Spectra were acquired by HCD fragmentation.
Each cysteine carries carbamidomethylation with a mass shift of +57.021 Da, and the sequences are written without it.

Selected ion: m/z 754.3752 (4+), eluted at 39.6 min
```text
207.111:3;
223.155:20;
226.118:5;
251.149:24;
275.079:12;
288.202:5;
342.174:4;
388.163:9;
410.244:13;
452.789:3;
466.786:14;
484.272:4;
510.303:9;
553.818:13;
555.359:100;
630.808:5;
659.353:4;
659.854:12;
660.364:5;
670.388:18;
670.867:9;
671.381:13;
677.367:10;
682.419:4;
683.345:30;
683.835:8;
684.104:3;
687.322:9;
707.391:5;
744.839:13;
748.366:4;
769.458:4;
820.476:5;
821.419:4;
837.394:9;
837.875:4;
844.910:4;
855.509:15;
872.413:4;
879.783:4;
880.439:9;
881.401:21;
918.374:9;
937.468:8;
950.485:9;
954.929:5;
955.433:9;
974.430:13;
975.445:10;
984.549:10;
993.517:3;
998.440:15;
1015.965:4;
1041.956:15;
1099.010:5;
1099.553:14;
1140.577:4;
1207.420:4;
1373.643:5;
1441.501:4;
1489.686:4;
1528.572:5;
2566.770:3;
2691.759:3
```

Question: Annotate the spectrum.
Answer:
  288.202 y2
  555.359 y5
  670.388 y6
  855.509 y8
  984.549 y9
  1373.643 y12
  687.322 y12^2+
  744.839 y13^2+
  837.875 y14^2+
  881.401 y15^2+
  954.929 y16^2+
  998.440 y17^2+
  1041.956 y18^2+
  251.149 b2
  410.244 b7^2+
  466.786 b8^2+
  510.303 b9^2+
  553.818 b10^2+
  670.867 b12^2+
  821.419 b14^2+
  1015.965 b17^2+
  223.155 a2
  275.079 int(NC)
  955.433 y16^2+ isotope

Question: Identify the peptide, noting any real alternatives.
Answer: HLKKPSQLSSFSWDNCDEGKDPAVIR
ID confidence: 99%

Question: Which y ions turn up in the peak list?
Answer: y2, y5, y6, y8, y9, y12, y13, y14, y15, y16, y17 and y18.

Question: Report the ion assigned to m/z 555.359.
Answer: The peak at m/z 555.359 is assigned to y5, which represents the last 5 residues (PAVIR), charge 1+.

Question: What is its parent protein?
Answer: Ganglioside GM2 activator (GM2A, P17900), residues 24 to 49.

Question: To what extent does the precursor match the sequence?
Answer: The theoretical m/z is 754.3752, which gives an error of 0.0 ppm.